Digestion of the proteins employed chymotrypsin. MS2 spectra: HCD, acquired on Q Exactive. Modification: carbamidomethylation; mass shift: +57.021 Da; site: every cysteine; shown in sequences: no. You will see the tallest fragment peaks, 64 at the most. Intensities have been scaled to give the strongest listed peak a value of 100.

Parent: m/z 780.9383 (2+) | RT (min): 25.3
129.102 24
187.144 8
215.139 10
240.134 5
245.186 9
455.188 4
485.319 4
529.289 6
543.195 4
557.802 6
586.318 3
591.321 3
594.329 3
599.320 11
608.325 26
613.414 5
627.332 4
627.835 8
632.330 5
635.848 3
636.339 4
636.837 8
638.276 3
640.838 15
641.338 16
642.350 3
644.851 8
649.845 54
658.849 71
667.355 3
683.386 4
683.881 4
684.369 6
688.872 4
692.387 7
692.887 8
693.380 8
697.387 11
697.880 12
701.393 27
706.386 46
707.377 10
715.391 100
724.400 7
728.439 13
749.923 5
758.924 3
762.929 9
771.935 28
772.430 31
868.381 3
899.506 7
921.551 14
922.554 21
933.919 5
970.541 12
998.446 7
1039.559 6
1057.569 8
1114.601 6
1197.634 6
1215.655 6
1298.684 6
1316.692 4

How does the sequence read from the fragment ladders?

Precursor neutral mass is 1559.862 Da (m/z 780.9383, charge state 2+).

Stepping through the b ions from the N-terminus, beginning from a proton (1.007):
b? 485.319: +484.312 = a stretch that the mass alone does not identify
b? 613.414: +128.095 = K
b? 728.439: +115.025 = D
b? 899.506: +171.067 = maybe G + N; order not shown
b? 970.541: +71.035 = A
b? 1057.569: +87.028 = S
b? 1114.601: +57.032 = G
b? 1316.692: +202.091 = maybe A + M, or T + T; order not shown
The gap from the last b ion to the whole peptide (MH+, less water) is 226.17, which corresponds to tentatively L/I + L/I

These steps get as far as (484.312 Da)KD(171.067 Da)ASG(202.091 Da)(226.17 Da), leaving the gaps open.

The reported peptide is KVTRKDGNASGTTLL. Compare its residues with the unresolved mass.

- KVTR: calculated 484.312, observed 484.312
- GN: calculated 171.064, observed 171.067
- TT: calculated 202.095, observed 202.091
- LL: calculated 226.168, observed 226.17
The whole peptide comes to 1559.863 Da, against 1559.862 measured.

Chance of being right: 99%
Fragment assignments:
715.391  b14^2
658.849  b13^2
649.845  b13-18^2
706.386  b14-18^2
772.430  precursor-17^2
771.935  precursor-18^2
608.325  b12^2
728.439  b6
970.541  b9
599.320  b12-18^2
215.139  internal TL
245.186  y2
1057.569  b10
187.144  internal TL-28
899.506  b8
557.802  b11^2
1114.601  b11
1197.634  b12-18
1039.559  b10-18
1298.684  b13-18
529.289  b10^2
613.414  b5
485.319  b4
1316.692  b13
667.355  y13^2